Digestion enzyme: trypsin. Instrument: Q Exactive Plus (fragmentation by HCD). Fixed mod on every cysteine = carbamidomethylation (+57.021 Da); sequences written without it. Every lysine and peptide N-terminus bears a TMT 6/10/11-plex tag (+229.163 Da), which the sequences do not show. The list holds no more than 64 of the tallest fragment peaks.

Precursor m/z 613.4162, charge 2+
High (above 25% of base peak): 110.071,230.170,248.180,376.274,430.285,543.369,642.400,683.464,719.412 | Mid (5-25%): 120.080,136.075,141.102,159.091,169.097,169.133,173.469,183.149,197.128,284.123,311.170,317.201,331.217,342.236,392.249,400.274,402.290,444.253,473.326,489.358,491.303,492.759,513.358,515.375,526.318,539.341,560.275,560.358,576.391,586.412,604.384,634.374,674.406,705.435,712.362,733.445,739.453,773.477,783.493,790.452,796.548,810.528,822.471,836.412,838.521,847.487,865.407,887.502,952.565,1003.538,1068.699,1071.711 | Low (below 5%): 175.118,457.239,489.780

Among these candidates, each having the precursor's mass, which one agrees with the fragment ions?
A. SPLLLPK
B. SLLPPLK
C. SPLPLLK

The answer is SLLPPLK, option B.

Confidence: 0.99
Fragment annotation: 230.170 intact tag; 317.201 b1; 342.236 y4^2; 376.274 y1; 402.290 a2; 430.285 b2; 489.358 y2; 515.375 a3; 543.369 b3; 586.412 y3; 683.464 y4; 796.548 y5
Likely also present: VALEPVNPADLDK (3+), giving 400.274 b2; 491.303 y2; 513.358 b3; 604.384 y3; 642.400 b4; 719.412 y4; 739.453 b5; 790.452 y5; 838.521 b6; 887.502 y6; 952.565 b7